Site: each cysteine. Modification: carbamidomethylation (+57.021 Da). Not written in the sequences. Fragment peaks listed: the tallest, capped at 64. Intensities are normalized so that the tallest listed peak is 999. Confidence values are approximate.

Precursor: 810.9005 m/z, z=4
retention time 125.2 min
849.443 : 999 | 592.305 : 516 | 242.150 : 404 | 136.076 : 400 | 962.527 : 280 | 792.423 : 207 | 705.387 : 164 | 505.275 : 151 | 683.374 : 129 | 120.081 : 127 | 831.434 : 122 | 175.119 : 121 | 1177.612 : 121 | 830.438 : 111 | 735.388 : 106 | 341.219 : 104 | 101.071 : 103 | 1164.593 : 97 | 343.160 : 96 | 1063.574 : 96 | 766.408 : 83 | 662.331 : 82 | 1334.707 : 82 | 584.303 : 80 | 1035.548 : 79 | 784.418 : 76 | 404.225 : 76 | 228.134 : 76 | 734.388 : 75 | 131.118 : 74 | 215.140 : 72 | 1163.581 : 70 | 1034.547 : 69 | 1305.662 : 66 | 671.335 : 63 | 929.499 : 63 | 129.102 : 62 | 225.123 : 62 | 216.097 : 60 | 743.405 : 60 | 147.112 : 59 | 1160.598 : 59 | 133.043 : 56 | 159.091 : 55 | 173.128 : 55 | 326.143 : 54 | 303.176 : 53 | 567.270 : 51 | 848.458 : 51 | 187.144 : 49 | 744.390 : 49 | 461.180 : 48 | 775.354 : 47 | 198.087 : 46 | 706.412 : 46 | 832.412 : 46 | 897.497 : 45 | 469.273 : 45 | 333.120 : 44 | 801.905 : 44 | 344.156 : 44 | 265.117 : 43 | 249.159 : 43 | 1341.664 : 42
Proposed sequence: LQVQDVTLGDGNTYVCTAQNTLGSISTTQR
Estimated confidence: 0.99
Next best: none close
Mods: only the fixed ones
Calculated monoisotopic mass: 3239.5728 Da
Precursor mass error: +0.0 ppm
Intensity explained: 76%
Backbone bonds with an ion: 20 of 29
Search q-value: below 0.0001
Protein match: Sialoadhesin (Siglec1, Q62230)
Protein positions: 1407-1436
Neutral mass: 3239.573 Da
Matched peaks: 101.071 -> imm(Q) | 133.043 -> imm(C(cam)) | 136.076 -> imm(Y) | 175.119 -> y(1) | 187.144 -> int TL-CO | 198.087 -> int NT-H2O | 215.140 -> int TL | 216.097 -> int NT | 225.123 -> b(2)-NH3 | 228.134 -> int QV | 242.150 -> b(2) | 265.117 -> int TY | 303.176 -> y(2) | 326.143 -> int QNT-H2O | 333.120 -> int CTA | 341.219 -> b(3) | 343.160 -> int VQD | 344.156 -> int QNT | 404.225 -> y(3) | 461.180 -> int CTAQ | 469.273 -> b(4) | 505.275 -> y(4) | 567.270 -> b(5)-NH3 | 584.303 -> b(5) | 592.305 -> y(5) | 683.374 -> b(6) | 705.387 -> y(6) | 766.408 -> b(7)-H2O | 784.418 -> b(7) | 792.423 -> y(7) | 831.434 -> y(8)-H2O | 832.412 -> y(8)-NH3 | 849.443 -> y(8) | 897.497 -> b(8) | 962.527 -> y(9) | 1063.574 -> y(10) | 1160.598 -> y(11)-NH3 | 1177.612 -> y(11) | 1305.662 -> y(12) | 1341.664 -> b(13)

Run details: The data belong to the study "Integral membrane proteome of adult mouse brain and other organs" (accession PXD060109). Sample from Mus musculus. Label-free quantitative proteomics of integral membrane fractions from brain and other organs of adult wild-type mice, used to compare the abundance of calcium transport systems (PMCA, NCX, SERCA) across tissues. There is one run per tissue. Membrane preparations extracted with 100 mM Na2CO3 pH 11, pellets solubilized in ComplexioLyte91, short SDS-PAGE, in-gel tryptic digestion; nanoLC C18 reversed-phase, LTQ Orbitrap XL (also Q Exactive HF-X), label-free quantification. Experimental condition: genotype: wild type; material: spleen; extract: integral membrane fraction (carbonate-extracted); time: adult. Proteolysis was carried out with trypsin.